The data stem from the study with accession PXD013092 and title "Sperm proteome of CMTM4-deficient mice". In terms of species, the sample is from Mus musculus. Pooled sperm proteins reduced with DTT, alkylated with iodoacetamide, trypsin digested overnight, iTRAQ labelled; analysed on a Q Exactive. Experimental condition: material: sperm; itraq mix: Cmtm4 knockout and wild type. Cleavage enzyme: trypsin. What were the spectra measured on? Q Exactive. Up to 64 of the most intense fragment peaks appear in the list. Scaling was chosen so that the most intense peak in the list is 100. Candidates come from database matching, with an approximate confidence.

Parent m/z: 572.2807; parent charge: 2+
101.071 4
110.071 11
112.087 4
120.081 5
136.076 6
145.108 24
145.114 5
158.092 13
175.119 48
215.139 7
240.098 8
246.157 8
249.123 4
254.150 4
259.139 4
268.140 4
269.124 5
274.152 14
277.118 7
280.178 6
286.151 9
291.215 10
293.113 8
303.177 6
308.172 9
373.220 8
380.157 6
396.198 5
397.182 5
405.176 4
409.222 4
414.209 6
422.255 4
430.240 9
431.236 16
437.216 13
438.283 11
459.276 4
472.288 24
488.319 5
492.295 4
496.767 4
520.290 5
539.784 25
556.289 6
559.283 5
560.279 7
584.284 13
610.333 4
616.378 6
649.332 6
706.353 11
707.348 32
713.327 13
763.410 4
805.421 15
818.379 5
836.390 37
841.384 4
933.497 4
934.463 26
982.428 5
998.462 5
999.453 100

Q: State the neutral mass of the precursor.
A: 1142.547 Da, found by subtracting 1.00728 from the m/z and multiplying the difference by 2.

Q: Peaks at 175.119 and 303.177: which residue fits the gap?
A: The separation is 128.058, consistent with glutamine (Q) at residue mass 128.059.

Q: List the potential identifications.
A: (itraq4)-YEFEQQR (almost certain)

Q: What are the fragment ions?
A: 175.119 = y1, 836.390 = y6, 707.348 = y5, 145.108 = intact tag, 431.236 = y3, 158.092 = y1-NH3, 437.216 = b2, 584.284 = b3, 713.327 = b4, 308.172 = b1, 286.151 = y2-NH3, 560.279 = y4, 136.076 = Y immonium, 556.289 = a3, 280.178 = a1, 414.209 = y3-NH3, 303.177 = y2, 818.379 = y6-H2O, 120.081 = F immonium, 101.071 = Q immonium, 405.176 = int(FEQ), 841.384 = b5, 112.087 = R-NH3 immonium, 409.222 = a2

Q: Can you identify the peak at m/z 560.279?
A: At m/z 560.279 the ion is y4, which denotes the last 4 residues (EQQR), charge 1+.

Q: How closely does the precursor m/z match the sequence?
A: m/z (calc) = 572.2812; error = -0.9 ppm.